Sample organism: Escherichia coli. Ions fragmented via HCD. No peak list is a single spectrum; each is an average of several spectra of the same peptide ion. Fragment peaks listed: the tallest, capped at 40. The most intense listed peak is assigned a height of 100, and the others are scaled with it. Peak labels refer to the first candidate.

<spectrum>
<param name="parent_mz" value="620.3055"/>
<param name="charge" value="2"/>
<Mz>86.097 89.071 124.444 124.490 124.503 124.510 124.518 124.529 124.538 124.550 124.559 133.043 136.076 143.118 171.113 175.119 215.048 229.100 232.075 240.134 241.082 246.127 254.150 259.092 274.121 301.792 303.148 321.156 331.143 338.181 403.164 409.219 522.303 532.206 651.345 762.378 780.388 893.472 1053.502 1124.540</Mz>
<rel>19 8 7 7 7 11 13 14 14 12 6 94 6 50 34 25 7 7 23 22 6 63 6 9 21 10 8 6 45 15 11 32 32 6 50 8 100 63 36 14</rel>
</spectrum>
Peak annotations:
- 780.388: y6
- 133.043: immonium C(cam)
- 893.472: y7
- 246.127: internal C(+57.02)L-CO
- 651.345: y5
- 1053.502: y8
- 522.303: y4
- 409.219: y3
- 175.119: y1
- 274.121: internal C(+57.02)L
- 86.097: immonium L/I
- 338.181: y2
- 403.164: internal C(+57.02)LE
- 259.092: internal EE
- 762.378: y6-H2O
- 321.156: y2-NH3
- 136.076: immonium Y
- 532.206: internal C(+57.02)LEE
- 241.082: internal EE-H2O
Rank 1: VSC(+57.02)LEEIAYR
Certainty: confident, 99%
Modified residues: carbamidomethylation on C3
Theoretical neutral mass: 1238.5965 Da
Backbone bonds with an ion: 8 of 9
Order not fixed by the main ion series: V1-S2